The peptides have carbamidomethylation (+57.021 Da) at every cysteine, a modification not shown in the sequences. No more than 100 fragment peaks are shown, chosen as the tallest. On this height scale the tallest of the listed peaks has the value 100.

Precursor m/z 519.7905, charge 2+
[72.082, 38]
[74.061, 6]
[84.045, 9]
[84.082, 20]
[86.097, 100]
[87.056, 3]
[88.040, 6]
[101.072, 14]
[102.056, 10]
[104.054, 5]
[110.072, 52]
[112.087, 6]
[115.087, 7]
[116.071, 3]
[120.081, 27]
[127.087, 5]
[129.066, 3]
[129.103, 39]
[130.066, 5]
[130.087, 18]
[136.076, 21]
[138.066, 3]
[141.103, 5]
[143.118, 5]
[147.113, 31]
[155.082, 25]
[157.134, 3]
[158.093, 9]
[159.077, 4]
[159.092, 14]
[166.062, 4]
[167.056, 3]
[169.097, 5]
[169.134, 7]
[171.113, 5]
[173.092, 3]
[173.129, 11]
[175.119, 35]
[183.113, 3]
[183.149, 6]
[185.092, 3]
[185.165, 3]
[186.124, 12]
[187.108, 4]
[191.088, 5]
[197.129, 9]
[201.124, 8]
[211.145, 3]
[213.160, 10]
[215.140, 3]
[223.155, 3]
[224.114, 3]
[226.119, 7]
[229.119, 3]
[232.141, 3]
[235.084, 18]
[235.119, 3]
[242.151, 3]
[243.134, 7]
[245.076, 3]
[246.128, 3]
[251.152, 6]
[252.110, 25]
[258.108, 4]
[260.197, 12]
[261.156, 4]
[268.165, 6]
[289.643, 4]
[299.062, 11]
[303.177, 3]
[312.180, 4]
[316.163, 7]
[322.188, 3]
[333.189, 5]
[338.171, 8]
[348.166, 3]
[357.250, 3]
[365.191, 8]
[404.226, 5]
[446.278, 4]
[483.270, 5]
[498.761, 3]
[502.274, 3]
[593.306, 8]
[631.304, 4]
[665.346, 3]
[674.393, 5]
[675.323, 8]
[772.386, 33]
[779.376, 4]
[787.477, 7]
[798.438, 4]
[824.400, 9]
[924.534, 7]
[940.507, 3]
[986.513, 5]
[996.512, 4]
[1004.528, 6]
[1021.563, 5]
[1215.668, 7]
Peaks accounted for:
147.113 y1
260.197 y2
446.278 y3
674.393 y5
787.477 y6
924.534 y7
252.110 b2
365.191 b3
593.306 b5
129.103 y1-H2O
130.087 y1-NH3
235.084 b2-NH3
348.166 b3-NH3
87.056 a1
224.114 a2
72.082 imm(V)
84.045 imm(E-H2O)
84.082 imm(K-NH3)
86.097 imm(L/I)
102.056 imm(E)
110.072 imm(H)
159.092 imm(W)
Top candidate: NHLVEWLK [high, 99%]
PTMs: none
Formula: C49H75N13O12
Theoretical neutral mass: 1037.5658 Da
Precursor mass error: +0.6 ppm
Bonds covered: 6 of 7
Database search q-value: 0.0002
Source protein: Ribose-5-phosphate isomerase B (rpiB2, A0ABY3Z6P0)
Taxon: Streptomyces rimosus
Measured neutral mass: 1037.566 Da

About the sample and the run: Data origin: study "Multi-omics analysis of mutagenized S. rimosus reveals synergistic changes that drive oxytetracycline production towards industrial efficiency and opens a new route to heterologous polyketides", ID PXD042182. This sample is of Streptomyces rimosus subsp. rimosus origin. Cleavage enzyme: trypsin. Instrument = Q Exactive HF. Fragment m/z values are singly charged equivalents where a charge could be assigned, and as recorded otherwise.